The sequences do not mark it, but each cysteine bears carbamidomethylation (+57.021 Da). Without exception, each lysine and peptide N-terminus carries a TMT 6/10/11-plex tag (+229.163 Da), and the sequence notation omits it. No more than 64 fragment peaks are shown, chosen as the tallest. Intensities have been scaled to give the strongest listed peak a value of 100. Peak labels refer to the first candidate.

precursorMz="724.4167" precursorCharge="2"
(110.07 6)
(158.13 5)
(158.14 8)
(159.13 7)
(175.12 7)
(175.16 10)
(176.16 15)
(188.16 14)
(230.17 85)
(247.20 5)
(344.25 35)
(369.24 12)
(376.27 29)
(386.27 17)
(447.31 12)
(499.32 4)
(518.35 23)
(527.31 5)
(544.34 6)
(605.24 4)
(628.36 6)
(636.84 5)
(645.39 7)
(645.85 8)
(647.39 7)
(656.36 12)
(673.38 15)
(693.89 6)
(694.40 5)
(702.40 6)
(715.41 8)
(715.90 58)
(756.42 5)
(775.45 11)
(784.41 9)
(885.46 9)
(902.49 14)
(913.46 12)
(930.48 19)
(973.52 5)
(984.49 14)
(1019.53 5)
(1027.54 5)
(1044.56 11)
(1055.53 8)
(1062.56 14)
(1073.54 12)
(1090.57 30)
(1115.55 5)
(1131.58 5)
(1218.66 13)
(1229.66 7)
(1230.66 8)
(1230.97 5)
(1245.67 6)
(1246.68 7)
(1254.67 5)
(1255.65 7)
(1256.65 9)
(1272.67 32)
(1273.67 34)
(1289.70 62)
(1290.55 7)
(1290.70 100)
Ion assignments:
mz,ion
230.17,whole tag
715.90,precursor-NH3^2
376.27,y1
518.35,y3
930.48,b6
386.27,b1
673.38,b4
902.49,a6
984.49,b7-NH3
1062.56,y8
656.36,b4-NH3
913.46,b6-NH3
447.31,y2
775.45,y5
784.41,b5-NH3
1055.53,b8-NH3
715.41,precursor-H2O^2
645.39,a4
647.39,y4
544.34,b3
527.31,b3-NH3
Sequence: RGTEQEAAK (99%)
PTMs: only the fixed ones | Monoisotopic mass: 1446.8196 Da | Precursor mass error: -0.5 ppm | Matched intensity: 41% | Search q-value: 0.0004 | From protein: Thyroid hormone receptor-associated protein 3 (THRAP3, Q9Y2W1) | Protein's organism: Homo sapiens

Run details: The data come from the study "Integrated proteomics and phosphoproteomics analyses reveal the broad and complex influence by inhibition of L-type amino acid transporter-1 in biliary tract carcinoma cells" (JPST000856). organism=Homo sapiens. Cells treated with JPH203 for 1 day; proteins digested, TMT-labelled, phosphopeptides enriched by immobilized metal affinity chromatography (IMAC) or whole proteome analysed; fractionated; LC-MS/MS on Q Exactive with MS2-based TMT quantitation. Sample conditions: strain: KKU-213; material: biliary tract cancer cells; extract: whole proteome. Protease used: trypsin. Analysis was carried out on Q Exactive.